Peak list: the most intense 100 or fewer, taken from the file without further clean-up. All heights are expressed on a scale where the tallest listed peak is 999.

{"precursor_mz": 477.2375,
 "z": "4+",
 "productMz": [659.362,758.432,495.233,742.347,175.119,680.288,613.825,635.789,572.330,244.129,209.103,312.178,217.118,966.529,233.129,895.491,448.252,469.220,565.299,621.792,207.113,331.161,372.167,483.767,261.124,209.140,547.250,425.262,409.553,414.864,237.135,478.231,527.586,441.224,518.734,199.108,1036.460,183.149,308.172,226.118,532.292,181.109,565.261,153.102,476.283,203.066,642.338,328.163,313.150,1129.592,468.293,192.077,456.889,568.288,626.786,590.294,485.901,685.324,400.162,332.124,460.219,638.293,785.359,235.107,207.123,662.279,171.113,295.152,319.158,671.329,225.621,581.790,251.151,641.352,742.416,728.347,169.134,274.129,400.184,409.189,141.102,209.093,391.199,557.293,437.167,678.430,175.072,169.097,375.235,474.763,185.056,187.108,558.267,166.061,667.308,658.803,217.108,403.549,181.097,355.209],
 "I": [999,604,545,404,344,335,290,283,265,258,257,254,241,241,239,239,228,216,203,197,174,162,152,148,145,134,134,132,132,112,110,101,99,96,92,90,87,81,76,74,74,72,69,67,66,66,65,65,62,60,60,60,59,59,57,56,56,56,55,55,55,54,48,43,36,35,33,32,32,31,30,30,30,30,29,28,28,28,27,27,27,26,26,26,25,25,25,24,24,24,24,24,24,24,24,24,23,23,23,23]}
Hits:
1. KDSFSDPYAHVSFLHR (99%)
Mods: none
Elemental formula: C87H124N24O25
Calculated mass: 1904.9169 Da
Bond coverage: 13 of 15
Source protein: Myoferlin (Myof, Q69ZN7)
Taxon: Mus musculus
Observed mass: 1904.921 Da
Marked peaks:
mz,ion
175.12,y1
312.18,y2
425.26,y3
572.33,y4
659.36,y5
758.43,y6
895.49,y7
448.25,y7++
966.53,y8
483.77,y8++
1129.59,y9
565.30,y9++
613.83,y10++
409.55,y10+++
244.13,b2
331.16,b3
565.26,b5
680.29,b6
295.15,y2-NH3
641.35,y5-H2O
642.34,y5-NH3
474.76,y8-H2O++
226.12,b2-H2O
313.15,b3-H2O
460.22,b4-H2O
547.25,b5-H2O
274.13,b5-H2O++
662.28,b6-H2O
658.80,b12-H2O++
169.10,VS-H2O internal
175.07,DS-CO internal
181.11,AH-CO internal
185.06,DS-H2O internal
187.11,VS internal
203.07,DS internal
207.11,SF-CO internal
209.10,AH internal
209.14,HV-CO internal
233.13,PY-CO internal
235.11,SF internal
237.14,HV internal
251.15,LH internal
261.12,PY internal
308.17,AHV internal
372.17,YAH internal
437.17,DSFS internal
469.22,PYAH internal
568.29,PYAHV internal

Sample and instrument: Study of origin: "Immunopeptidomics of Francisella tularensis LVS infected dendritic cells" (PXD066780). These peptides were analyzed without prior protease digestion. Recorded on Q Exactive.